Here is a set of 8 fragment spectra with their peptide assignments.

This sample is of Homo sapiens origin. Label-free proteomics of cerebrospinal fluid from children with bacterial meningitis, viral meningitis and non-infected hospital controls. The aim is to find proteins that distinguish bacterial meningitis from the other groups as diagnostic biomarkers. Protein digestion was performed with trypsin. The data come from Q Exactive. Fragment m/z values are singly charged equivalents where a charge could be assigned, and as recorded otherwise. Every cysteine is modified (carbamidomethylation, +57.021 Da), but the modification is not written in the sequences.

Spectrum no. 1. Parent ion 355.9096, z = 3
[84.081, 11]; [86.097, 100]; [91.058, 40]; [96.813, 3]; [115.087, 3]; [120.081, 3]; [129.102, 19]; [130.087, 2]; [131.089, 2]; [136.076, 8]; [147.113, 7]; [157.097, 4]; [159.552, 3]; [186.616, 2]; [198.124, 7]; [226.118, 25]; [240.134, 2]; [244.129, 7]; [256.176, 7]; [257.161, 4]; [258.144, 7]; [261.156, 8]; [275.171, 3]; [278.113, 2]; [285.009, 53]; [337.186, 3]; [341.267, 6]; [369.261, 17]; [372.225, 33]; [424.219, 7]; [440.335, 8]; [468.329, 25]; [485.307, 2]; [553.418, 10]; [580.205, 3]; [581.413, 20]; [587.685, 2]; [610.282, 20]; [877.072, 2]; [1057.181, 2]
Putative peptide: RVIVLLPQK
Certainty: secure
Chemical formula: C50H92N14O11
Calculated monoisotopic mass: 1064.7070 Da
Mass error: -0.0 ppm
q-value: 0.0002
Stretches of unproven order: R1-V2
Peaks accounted for: Imm-K-17 (84.081), Imm-L/I (86.097), b2-17^2 (120.081), y1-18 (129.102), y1-17 (130.087), y1 (147.113), y3^2 (186.616), int(PQ-28) (198.124), int(PQ) (226.118), b2 (256.176), y2-18 (257.161), y2-17 (258.144), y2 (275.171), a3 (341.267), b3 (369.261), y3 (372.225), a4 (440.335), b4 (468.329), y4 (485.307), a5 (553.418), b5 (581.413)

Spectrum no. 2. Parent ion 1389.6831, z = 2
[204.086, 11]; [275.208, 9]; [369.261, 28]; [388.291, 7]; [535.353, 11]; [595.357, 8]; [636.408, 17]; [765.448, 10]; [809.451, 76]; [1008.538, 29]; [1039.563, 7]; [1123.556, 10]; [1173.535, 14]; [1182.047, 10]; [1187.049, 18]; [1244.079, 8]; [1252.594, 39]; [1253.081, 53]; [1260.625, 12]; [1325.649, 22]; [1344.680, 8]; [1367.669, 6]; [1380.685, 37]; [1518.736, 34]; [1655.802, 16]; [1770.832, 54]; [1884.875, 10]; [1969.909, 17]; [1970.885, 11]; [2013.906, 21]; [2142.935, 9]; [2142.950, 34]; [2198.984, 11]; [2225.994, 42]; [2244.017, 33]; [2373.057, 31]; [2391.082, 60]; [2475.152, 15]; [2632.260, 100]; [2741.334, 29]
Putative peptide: LVRPEVDVMCTAFHDNEETFLKK
Certainty: secure
Chemical formula: C122H192N32O38S2
Calculated monoisotopic mass: 2777.3517 Da
Mass error: -0.0 ppm
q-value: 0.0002
Stretches of unproven order: L1-R3, P4-E5, V6-D7, V8-M9, C10-F13
Peaks accounted for: y2 (275.208), b3 (369.261), y3 (388.291), y4 (535.353), b5 (595.357), y5 (636.408), y6 (765.448), b7 (809.451), y8 (1008.538), b9 (1039.563), y9 (1123.556), b20-18^2 (1187.049), b21-17^2 (1244.079), b21^2 (1252.594), y10 (1260.625), precursor-18^2 (1380.685), b13 (1518.736), b14 (1655.802), b15 (1770.832), b16 (1884.875), y16 (1969.909), b17 (2013.906), b18 (2142.950), b19-18 (2225.994), b19 (2244.017), b20-18 (2373.057), b20 (2391.082), b22 (2632.260)

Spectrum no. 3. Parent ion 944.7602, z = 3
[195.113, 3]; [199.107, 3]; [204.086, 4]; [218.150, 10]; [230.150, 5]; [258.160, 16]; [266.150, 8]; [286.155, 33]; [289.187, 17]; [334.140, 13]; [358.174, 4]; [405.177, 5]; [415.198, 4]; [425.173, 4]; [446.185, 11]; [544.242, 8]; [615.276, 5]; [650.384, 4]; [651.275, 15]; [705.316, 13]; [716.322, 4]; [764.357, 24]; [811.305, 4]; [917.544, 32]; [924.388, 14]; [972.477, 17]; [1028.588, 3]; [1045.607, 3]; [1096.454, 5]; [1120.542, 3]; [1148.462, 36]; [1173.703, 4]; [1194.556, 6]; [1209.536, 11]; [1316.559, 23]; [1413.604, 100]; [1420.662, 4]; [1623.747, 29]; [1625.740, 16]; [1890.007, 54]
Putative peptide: VWCPESEAHIPLPPAPEGCPWSCR
Certainty: probable
Chemical formula: C125H182N34O36S3
Calculated monoisotopic mass: 2831.2618 Da
Mass error: -1.1 ppm
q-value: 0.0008
Stretches of unproven order: V1-W2, P4-H9, P11-L12, P14-A15, P16-C19, P20-R24
Peaks accounted for: int(PP) (195.113), a2 (258.160), int(PPA) (266.150), b2 (286.155), b3 (446.185), int(PESEAH) (651.275), y5 (705.316), b9 (1096.454), y9 (1148.462), b10 (1209.536), y11 (1316.559), y12 (1413.604), y14 (1623.747)

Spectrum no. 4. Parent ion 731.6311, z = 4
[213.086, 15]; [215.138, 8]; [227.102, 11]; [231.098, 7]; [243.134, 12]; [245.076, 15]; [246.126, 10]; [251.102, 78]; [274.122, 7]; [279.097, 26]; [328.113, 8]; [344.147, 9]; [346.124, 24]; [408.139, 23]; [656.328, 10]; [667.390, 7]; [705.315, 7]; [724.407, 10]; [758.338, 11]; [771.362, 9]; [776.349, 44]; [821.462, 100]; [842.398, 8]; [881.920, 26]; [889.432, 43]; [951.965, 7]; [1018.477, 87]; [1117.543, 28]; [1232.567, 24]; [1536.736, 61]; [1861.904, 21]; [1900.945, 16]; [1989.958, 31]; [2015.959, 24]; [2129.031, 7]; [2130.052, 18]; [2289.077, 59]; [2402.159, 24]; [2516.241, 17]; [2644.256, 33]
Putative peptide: HGSGESSAPLRVETQPEVQLPGPAPNLR
Certainty: probable
Chemical formula: C125H203N39O42
Calculated monoisotopic mass: 2922.4948 Da
Mass error: +0.2 ppm
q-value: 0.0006
Stretches of unproven order: H1-Q15, P16-E17, P23-R28
Peaks accounted for: y6 (667.390), y7 (724.407), y8 (821.462), b17^2 (881.920), b15 (1536.736), b18 (1861.904), b19 (1989.958)

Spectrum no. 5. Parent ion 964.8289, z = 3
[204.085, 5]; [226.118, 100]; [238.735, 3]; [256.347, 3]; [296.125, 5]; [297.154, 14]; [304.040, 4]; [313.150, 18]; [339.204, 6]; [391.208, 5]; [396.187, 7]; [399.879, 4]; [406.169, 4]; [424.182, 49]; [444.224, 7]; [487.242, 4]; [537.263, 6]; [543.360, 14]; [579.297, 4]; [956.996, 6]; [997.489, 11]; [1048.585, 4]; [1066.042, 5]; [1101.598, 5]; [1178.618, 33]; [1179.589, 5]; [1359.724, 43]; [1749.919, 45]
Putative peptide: (-17.03)-QSPQLPQAFYPVGHPVDVSFGDLLAAR
Certainty: probable
Chemical formula: C134H198N34O38
Calculated monoisotopic mass: 2891.4606 Da
Mass error: +1.5 ppm
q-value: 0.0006
Stretches of unproven order: Q1-P3, P6-Q7, A8-F9, P11-H14, P15-D17, V18-D22, L23-R27
Peaks accounted for: int(PQ) (226.118), b3 (296.125), int(PQA) (297.154), int(SPQ) (313.150), int(PQL) (339.204), int(PVGH) (391.208), a4 (396.187), b4-18 (406.169), b4 (424.182), int(PQAF) (444.224), b5 (537.263), y5 (543.360), y18^2 (956.996), y10 (1048.585), y20^2 (1066.042), y22^2 (1178.618), y13 (1359.724), y17 (1749.919)

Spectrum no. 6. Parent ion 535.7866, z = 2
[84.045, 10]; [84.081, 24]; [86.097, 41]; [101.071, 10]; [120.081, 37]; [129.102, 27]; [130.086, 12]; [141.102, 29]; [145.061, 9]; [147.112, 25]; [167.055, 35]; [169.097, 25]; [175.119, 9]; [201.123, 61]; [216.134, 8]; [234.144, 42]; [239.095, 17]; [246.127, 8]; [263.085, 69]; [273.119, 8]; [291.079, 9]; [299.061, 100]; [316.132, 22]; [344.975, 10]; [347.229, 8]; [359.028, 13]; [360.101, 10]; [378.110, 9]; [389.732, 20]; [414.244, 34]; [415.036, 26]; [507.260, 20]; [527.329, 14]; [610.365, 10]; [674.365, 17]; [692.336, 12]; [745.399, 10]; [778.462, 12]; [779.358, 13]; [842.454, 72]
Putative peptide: DIPAM(+15.99)LPAAR
Certainty: secure
Chemical formula: C46H79N13O14S
Calculated monoisotopic mass: 1069.5590 Da
Mass error: -0.3 ppm
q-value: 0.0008
Stretches of unproven order: D1-I2, P7-A9
Peaks accounted for: Imm-L/I (86.097), y1 (175.119), a2 (201.123), int(PAM(+15.99)) (316.132), y4 (414.244), y5 (527.329), y6-64 (610.365), y6 (674.365), y7 (745.399), y8 (842.454)

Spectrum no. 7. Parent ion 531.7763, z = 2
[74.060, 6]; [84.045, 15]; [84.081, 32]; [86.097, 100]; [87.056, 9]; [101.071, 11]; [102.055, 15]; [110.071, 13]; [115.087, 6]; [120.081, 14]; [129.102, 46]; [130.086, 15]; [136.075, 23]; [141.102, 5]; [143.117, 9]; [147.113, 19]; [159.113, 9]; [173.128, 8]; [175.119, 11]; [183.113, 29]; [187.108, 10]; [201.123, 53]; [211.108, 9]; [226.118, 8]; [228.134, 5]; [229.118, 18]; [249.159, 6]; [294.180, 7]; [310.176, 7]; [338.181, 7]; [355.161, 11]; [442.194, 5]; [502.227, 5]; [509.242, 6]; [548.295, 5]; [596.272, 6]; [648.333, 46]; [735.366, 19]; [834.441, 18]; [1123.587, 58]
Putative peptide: EVVSPQEFK
Certainty: secure
Chemical formula: C48H75N11O16
Calculated monoisotopic mass: 1061.5393 Da
Mass error: -1.2 ppm
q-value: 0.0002
Stretches of unproven order: E1-V2, P5-E7
Peaks accounted for: Imm-E-18 (84.045), Imm-K-17 (84.081), Imm-Q (101.071), a1 (102.055), Imm-F (120.081), y1-18 (129.102), y1-17 (130.086), y1 (147.113), a2 (201.123), b2-18 (211.108), b2 (229.118), y2 (294.180), b3-18 (310.176), int(PQE) (355.161), int(SPQE) (442.194), int(PQEF) (502.227), y5 (648.333), y6 (735.366), y7 (834.441)

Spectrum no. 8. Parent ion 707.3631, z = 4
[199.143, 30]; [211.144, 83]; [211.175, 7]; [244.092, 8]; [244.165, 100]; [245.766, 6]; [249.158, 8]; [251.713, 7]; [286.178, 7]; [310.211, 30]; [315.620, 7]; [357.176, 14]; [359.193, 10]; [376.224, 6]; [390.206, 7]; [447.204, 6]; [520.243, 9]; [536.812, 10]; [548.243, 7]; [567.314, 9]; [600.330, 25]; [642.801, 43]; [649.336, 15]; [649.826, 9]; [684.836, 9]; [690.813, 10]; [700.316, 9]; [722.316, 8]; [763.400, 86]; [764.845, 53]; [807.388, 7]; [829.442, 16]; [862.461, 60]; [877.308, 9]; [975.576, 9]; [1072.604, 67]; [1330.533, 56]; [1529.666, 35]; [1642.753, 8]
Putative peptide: VVSM(+15.99)DENFHPLNELIPLVYIQDPK
Certainty: probable
Chemical formula: C129H200N30O39S
Calculated monoisotopic mass: 2825.4310 Da
Mass error: -2.7 ppm
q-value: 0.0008
Stretches of unproven order: M4-D5, E6-N12, P16-L17, I20-Q21, P23-K24
Peaks accounted for: b2 (199.143), int(PL) (211.144), int(EN) (244.092), y2 (244.165), b3 (286.178), int(PLV) (310.211), int(LNE) (357.176), y3 (359.193), int(LVY) (376.224), a5 (520.243), y9^2 (536.812), b5 (548.243), int(PLNEL) (567.314), y5 (600.330), b12^2 (700.316), y6 (763.400), b13^2 (764.845), y7 (862.461), y9 (1072.604)